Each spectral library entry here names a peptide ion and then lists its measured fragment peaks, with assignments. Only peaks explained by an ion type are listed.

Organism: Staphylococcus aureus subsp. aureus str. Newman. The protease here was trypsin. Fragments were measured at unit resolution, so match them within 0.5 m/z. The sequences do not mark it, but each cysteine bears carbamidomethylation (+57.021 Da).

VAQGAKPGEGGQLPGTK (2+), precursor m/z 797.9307
299.14 / 3.5 b3,
328.18 / 2.3 a4,
339.21 / 3.9 b4-NH3,
384.25 / 2.6 y4-H2O,
385.23 / 2.6 y4-NH3,
399.17 / 2.5 a5,
402.18 / 26.9 y4,
403.19 / 2.7 y4 M+1,
410.21 / 2.8 b5-NH3,
427.19 / 6.9 b5,
515.34 / 2.4 y5,
520.89 / 2.2 y11++,
555.46 / 2.1 b6,
643.46 / 1.8 y6,
700.44 / 2.4 y7,
712.96 / 6.8 y15++,
748.62 / 7.0 y16++,
757.51 / 9.6 y8,
788.86 / 10.4 prec-H2O++,
838.39 / 4.0 b9,
943.62 / 5.5 y10,
1022.58 / 4.7 y11-H2O,
1040.55 / 100.0 y11,
1041.57 / 23.0 y11 M+1,
1080.56 / 5.2 b12,
1150.64 / 2.0 y12-H2O,
1168.76 / 9.4 y12,
1169.78 / 3.0 y12 M+1,
1175.73 / 3.1 b13-H2O,
1193.68 / 34.2 b13,
1194.72 / 9.7 b13 M+1,
1296.76 / 5.2 y14,
1347.73 / 1.4 b15
Match confidence: firm, 99%

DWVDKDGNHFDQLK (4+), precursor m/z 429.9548
274.11 / 7.6 a2,
284.10 / 5.9 b2-H2O,
302.13 / 7.6 b2,
401.28 / 5.4 b3,
466.93 / 10.4 y12-H2O+++ or y12-NH3+++,
472.69 / 100.0 y12+++,
479.91 / 3.1 y8++,
537.25 / 4.7 y9++,
601.39 / 4.7 y10++
Match confidence: firm, 99%